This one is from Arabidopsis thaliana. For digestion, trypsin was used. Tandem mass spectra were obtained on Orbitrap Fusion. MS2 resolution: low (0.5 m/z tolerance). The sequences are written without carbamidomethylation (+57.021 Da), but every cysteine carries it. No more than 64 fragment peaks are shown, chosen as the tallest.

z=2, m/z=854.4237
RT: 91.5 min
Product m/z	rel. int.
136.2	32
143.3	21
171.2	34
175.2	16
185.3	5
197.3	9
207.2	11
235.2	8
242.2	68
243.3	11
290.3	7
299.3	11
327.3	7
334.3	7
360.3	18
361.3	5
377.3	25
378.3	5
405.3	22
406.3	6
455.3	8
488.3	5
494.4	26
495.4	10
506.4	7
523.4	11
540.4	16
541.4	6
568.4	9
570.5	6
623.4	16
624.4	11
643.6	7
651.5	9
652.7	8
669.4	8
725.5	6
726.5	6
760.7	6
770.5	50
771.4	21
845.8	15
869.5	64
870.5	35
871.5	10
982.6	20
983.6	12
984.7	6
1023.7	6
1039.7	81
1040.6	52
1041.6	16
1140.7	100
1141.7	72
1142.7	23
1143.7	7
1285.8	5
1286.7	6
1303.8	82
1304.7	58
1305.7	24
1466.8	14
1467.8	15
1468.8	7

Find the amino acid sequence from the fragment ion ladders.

Charge 2+ and m/z 854.4237 put the neutral mass of the precursor at 1706.833 Da.

From the C-terminus, the y series, with water plus one proton (19.018) as its origin:
y1 175.2: +156.2 = R
y2 290.3: +115.1 = D
y4 494.4: +204.1 = possibly F + G, or G + M(+15.99)
y5 623.4: +129.0 = E
y6 770.5: +147.1 = F
y7 869.5: +99.0 = V
y8 982.6: +113.1 = L/I
y9 1039.7: +57.1 = G
y10 1140.7: +101.0 = T
y11 1303.8: +163.1 = Y
y12 1466.8: +163.0 = Y
Interval from the last y ion to the full peptide (MH+): 241.0 = possibly K/Q + L/I

b fragments, read from the N-terminus, starting with one proton (1.007):
b2 171.2: +170.2 = possibly A + V, or G + L/I
b3 242.2: +71.0 = A
b4 405.3: +163.1 = Y
b5 568.4: +163.1 = Y
b6 669.4: +101.0 = T
b7 726.5: +57.1 = G

From these steps alone: <gap 170.2>AYYTGLVFE<gap 204.1>DR. L = Leu or Ile.

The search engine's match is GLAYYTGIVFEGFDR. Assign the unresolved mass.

The gap of 170.2 is GL, calculated 170.106.
The gap of 204.1 is GF, calculated 204.090.
Its calculated mass is 1706.830 Da, and the precursor gives 1706.833.

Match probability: 99%
Matched peaks: 136.2 (imm Y), 143.3 (a2), 171.2 (b2), 175.2 (y1), 242.2 (b3), 290.3 (y2), 377.3 (a4), 405.3 (b4), 406.3 (b4 isotope), 494.4 (y4), 495.4 (y4 isotope), 540.4 (a5), 568.4 (b5), 623.4 (y5), 643.6 (y11-H2O^2), 651.5 (b6-H2O), 669.4 (b6), 726.5 (b7), 760.7 (y13-H2O^2), 770.5 (y6), 771.4 (y6 isotope), 845.8 (parent-H2O^2), 869.5 (y7), 870.5 (y7 isotope), 982.6 (y8), 983.6 (y8 isotope), 1039.7 (y9), 1040.6 (y9 isotope), 1140.7 (y10), 1141.7 (y10 isotope), 1285.8 (y11-H2O), 1286.7 (y11-NH3), 1303.8 (y11), 1304.7 (y11 isotope), 1466.8 (y12), 1467.8 (y12 isotope)